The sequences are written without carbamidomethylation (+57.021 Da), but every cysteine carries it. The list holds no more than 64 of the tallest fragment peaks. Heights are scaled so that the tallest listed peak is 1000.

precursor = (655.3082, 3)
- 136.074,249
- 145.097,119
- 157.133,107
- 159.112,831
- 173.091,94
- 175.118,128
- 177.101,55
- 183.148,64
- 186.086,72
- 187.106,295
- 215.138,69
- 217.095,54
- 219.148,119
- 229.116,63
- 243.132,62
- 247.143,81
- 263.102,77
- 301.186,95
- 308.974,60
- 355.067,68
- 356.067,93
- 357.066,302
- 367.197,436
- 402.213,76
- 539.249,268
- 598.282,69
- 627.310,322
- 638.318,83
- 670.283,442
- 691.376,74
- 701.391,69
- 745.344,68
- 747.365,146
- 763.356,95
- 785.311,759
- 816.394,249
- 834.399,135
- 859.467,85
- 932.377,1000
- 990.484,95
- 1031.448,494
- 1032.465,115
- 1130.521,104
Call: SVLDSGGFAVVFDMGDGYK
Match probability: 0.99
Modified residues: none
Calculated monoisotopic mass: 1962.9033 Da
Intensity explained: 70%
Cleavages seen: 9 of 18
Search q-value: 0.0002
Protein's organism: Escherichia coli
Precursor neutral mass: 1962.903 Da
Order taken from the database: S1-V2, L3-F8, G15-D16, G17-K19
Annotated peaks: y3+ 367.197, y5+ 539.249, y6+ 670.283, y7+ 785.311, y8+ 932.377, y9+ 1031.448, y10+ 1130.521, b2+ 187.106, b8+ 763.356, b9+ 834.399, b7-H2O+ 598.282, b8-H2O+ 745.344, b9-H2O+ 816.394, a2+ 159.112, VF-CO internal 219.148, LD internal 229.116, VF internal 247.143, FD internal 263.102, imm Y 136.074

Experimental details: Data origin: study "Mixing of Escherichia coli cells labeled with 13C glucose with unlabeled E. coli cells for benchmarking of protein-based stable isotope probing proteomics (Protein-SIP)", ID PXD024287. The sample under study is from Escherichia coli. Experimental condition: strain: K-12; material: cell pellet; medium: M9 minimal medium with glucose. Digest: trypsin. The instrument in this experiment was Q Exactive Plus; ions were fragmented by HCD.